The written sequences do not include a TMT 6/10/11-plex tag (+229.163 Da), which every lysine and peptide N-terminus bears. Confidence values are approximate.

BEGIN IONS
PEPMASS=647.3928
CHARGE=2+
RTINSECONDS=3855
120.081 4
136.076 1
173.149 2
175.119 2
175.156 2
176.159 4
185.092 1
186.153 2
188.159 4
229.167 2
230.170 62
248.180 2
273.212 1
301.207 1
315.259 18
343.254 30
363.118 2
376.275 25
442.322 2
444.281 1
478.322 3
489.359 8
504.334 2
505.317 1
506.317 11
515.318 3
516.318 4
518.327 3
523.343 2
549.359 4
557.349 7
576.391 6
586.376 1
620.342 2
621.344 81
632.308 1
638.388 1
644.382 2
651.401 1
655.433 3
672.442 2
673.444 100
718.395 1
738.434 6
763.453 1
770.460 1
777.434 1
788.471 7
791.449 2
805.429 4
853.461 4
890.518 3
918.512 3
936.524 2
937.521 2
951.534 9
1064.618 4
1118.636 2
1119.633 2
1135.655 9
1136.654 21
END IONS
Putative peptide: LYDPSLK - 0.50; or IYDPSLK - 0.50
Fragment annotation for the leading candidate: 376.275 y(1), 489.359 y(2), 576.391 y(3), 673.444 y(4), 788.471 y(5), 951.534 y(6), 343.254 b(1), 506.317 b(2), 621.344 b(3), 718.395 b(4), 805.429 b(5), 918.512 b(6), 655.433 y(4)-H2O, 770.460 y(5)-H2O, 315.259 a(1), 478.322 a(2), 777.434 a(5), 890.518 a(6), 638.388 p-H2O²⁺, 185.092 internal-PS, 136.076 imm(Y), 230.170 cleaved tag

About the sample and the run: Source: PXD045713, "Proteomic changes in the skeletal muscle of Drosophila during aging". The sample material stems from Drosophila melanogaster. Conditions of this sample: run type: fraction series; strain: w1118; material: thorax (skeletal muscle), male; mixed conditions: age 1 week and 8 weeks; fraction: 1. Proteins were cut into peptides with trypsin. Instrument: Orbitrap Fusion, HCD.